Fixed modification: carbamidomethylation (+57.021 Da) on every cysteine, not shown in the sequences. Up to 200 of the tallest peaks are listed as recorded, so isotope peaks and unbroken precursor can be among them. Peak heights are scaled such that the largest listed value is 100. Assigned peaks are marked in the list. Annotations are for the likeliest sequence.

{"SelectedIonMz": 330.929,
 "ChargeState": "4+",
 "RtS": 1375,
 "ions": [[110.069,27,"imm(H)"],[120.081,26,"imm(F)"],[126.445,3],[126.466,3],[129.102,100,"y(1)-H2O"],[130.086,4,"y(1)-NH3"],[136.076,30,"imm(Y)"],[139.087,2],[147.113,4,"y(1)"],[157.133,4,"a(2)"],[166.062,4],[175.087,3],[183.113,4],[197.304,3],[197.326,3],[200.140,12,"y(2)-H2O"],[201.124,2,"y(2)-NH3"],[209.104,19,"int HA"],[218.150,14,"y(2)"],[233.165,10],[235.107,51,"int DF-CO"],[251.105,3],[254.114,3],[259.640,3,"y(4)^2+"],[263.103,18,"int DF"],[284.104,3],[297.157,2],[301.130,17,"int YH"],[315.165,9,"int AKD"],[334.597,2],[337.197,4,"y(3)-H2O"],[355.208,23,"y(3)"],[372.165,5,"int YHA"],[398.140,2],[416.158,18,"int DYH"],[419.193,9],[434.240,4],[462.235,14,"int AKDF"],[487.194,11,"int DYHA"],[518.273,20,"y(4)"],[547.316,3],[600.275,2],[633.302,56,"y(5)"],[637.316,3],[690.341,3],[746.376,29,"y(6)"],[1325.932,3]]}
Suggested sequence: LAKDFIDYHAK
Estimated confidence: 0.99
Modifications: none; Molecular formula: C62H93N15O17; Monoisotopic mass: 1319.6874 Da; Explained intensity: 87%; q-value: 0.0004; Source protein: Phosphopantothenate-cysteine ligase (SMACR_05243, A0A8S8ZTD0)

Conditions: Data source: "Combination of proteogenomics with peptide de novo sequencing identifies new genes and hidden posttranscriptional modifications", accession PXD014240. organism=Sordaria macrospora. The sample: strain: R19027 (wild type); genotype: wild type; genome: PRJNA391581; material: mycelium; time: 7 days; medium: BMM liquid medium; method: trypsin digestion, pH 8. The proteins were cleaved with trypsin.